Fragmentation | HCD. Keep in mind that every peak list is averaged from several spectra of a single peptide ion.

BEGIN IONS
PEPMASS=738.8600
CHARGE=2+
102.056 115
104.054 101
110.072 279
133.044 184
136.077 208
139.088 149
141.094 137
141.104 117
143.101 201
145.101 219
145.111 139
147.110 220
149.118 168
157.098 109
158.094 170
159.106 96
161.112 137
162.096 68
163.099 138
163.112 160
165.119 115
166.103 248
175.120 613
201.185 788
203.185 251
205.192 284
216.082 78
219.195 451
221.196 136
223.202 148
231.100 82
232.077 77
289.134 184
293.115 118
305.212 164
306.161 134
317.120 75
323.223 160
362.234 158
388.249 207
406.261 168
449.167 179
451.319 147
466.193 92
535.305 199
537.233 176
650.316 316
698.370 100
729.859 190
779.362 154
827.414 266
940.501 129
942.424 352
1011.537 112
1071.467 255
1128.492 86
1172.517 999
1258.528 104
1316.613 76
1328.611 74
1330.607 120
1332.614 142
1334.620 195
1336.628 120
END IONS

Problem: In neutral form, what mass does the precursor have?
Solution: From (m/z − 1.00728) × 2 we get 1475.705 Da.

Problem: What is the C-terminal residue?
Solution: Arginine, i.e. R.

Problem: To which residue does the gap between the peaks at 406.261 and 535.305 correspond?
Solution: Peak-to-peak difference 129.044; matches glutamate (E), residue mass 129.043.

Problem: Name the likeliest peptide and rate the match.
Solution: [iTRAQ8plex]-TEYELAC[Carbamidomethyl]MR (confidence 0.99)

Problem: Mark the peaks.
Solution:
  102.056 imm E
  104.054 imm M
  133.044 imm C(cam)
  136.077 imm Y
  158.094 y1-NH3
  175.120 y1
  289.134 y2-NH3
  305.212 intact tag
  306.161 y2
  406.261 b1
  449.167 y3-NH3
  466.193 y3
  535.305 b2
  537.233 y4
  650.316 y5
  698.370 b3
  729.859 precursor-H2O^2+
  779.362 y6
  827.414 b4
  940.501 b5
  942.424 y7
  1011.537 b6
  1071.467 y8

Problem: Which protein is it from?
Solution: Xaa-Pro dipeptidase (pepQ, P21165), residues 163 to 171.